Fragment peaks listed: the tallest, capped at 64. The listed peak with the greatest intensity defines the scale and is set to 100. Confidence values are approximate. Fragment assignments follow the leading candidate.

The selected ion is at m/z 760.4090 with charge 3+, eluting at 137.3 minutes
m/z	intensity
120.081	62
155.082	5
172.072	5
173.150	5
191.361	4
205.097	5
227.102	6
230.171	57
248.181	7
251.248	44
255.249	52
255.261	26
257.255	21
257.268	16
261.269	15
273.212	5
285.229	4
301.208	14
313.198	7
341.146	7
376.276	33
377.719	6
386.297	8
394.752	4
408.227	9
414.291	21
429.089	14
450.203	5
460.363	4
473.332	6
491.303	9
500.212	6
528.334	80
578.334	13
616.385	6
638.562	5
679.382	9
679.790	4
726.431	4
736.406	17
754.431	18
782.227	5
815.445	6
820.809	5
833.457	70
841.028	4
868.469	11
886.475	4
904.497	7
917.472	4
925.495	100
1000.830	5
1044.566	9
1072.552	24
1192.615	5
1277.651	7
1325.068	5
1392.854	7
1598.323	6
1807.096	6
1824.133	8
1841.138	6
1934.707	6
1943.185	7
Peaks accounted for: 120.08 [imm. F]; 155.08 [int(PG)]; 172.07 [int(NG)]; 205.10 [int(GF)]; 227.10 [int(PE)]; 230.17 [intact tag]; 273.21 [a1+]; 301.21 [b1+]; 341.15 [int(NPE)]; 376.28 [y1+]; 386.30 [a2+]; 408.23 [y6-H2O++]; 414.29 [b2+]; 491.30 [y2+]; 528.33 [b3+]; 578.33 [y3+]; 679.38 [y4+]; 726.43 [a5+]; 736.41 [y5+]; 754.43 [b5+]; 815.45 [y6-H2O+]; 833.46 [y6+]; 868.47 [b6+]; 886.48 [y7-H2O+]; 904.50 [y7+]; 925.50 [b7+]; 1044.57 [a8+]; 1072.55 [b8+]
Leading candidate: (tmt)-AINPENGFFGVAPGTSDK(tmt) - confident
Modifications: a TMT 6/10/11-plex tag on the N-terminus and a TMT 6/10/11-plex tag on K18 | Chemical formula: C97[13C]8H161N23[15N]2O31 | Theoretical neutral mass: 2278.1999 Da | Share of listed intensity explained: 64% | Cleavages seen: 14 of 17 | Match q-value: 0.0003 | From protein: phosphoenolpyruvate carboxykinase (GTP) (A0A3Q2FEZ2) | Species: Cyprinodon variegatus | Neutral mass: 2278.205 Da

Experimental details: The sample comes from Cyprinodon variegatus. Sample details: run type: fraction series; material: liver; sex: male; TMT mix: 5 ethinyl estradiol 100 ng/L pools and 5 solvent control (DMSO) pools; time: 7 days exposure. Proteolysis was carried out with trypsin. The instrument used was LTQ Orbitrap Elite.